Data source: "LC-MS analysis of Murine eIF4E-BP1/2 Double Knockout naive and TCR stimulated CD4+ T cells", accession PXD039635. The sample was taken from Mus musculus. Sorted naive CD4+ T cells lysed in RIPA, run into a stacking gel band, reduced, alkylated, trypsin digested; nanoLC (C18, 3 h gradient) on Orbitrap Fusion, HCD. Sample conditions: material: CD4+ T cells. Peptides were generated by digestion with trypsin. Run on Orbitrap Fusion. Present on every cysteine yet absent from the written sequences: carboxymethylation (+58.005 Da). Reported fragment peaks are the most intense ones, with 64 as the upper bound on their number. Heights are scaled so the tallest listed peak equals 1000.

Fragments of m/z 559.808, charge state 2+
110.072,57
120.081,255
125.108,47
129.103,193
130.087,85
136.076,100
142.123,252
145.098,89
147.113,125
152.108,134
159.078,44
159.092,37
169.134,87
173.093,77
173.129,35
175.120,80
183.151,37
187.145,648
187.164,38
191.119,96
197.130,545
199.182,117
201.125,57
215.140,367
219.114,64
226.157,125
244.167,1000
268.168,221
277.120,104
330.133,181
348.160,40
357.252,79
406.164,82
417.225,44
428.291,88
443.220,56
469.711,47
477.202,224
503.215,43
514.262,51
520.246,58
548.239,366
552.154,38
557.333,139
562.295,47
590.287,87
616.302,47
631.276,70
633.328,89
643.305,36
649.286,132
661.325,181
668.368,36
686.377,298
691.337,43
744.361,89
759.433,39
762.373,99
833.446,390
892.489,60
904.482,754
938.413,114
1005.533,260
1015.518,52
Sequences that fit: {"LTAFEEAIPK": "99%"}
Molecular formula: C52H83N11O16; Monoisotopic mass: 1117.6019 Da; Explained intensity: 72%; Cleavages seen: 9 of 9; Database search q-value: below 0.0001; Residues whose order the peaks leave open: none
Peak assignments: 120.081 = imm F, 129.103 = y1-H2O+, 130.087 = y1-NH3+, 145.098 = TA-CO internal, 147.113 = y1+, 173.093 = TA internal, 187.145 = a2+, 191.119 = AF-CO internal, 197.130 = b2-H2O+, 215.140 = b2+, 219.114 = AF internal, 226.157 = y2-H2O+, 244.167 = y2+, 268.168 = b3-H2O+, 277.120 = FE internal, 330.133 = EEA internal, 348.160 = AFE internal, 357.252 = y3+, 406.164 = FEE internal, 417.225 = y7++, 428.291 = y4+, 477.202 = AFEE internal, 557.333 = y5+, 562.295 = b5+, 668.368 = y6-H2O+, 686.377 = y6+, 691.337 = b6+, 744.361 = b7-H2O+, 762.373 = b7+, 833.446 = y7+, 904.482 = y8+, 1005.533 = y9+